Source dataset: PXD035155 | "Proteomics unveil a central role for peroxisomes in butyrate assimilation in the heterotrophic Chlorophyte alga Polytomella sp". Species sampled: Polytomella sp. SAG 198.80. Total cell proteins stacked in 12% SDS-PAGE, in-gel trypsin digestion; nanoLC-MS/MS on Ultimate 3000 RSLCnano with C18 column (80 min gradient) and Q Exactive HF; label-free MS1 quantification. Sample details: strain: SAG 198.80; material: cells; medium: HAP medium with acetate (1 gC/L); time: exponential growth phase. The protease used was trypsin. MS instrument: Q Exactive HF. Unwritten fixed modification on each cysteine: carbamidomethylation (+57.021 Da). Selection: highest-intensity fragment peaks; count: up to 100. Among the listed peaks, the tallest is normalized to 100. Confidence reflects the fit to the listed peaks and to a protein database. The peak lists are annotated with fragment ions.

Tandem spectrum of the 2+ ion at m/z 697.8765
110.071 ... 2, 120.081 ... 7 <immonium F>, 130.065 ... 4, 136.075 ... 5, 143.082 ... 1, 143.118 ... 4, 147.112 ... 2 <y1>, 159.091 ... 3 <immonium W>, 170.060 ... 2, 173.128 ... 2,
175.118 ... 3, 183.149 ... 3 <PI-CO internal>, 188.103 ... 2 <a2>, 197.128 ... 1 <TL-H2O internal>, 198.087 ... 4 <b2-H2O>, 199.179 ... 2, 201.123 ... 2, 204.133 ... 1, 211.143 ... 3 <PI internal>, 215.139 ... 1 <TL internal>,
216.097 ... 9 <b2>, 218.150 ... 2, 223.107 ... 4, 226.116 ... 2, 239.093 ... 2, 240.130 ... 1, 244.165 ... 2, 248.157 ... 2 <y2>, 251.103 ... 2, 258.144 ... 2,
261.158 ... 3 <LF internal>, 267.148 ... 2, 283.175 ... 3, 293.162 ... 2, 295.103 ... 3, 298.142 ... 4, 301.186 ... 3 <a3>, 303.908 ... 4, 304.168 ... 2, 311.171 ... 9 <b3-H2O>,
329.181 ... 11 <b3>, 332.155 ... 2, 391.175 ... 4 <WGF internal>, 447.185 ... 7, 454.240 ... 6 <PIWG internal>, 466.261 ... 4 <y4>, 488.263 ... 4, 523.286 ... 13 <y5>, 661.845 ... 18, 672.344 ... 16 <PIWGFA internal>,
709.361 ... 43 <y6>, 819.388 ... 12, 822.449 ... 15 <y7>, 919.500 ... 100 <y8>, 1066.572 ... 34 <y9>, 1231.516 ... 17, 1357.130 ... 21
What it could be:
1) NTLFPIWGFATK [high, 99%]
Molecular formula: C69H99N15O16; Calculated monoisotopic mass: 1393.7394 Da; Explained intensity: 67%; Protein: Dynein axonemal intermediate chain 4 (PPAR00522_LOCUS2338, A0A7S0ULV6); Location: 96-107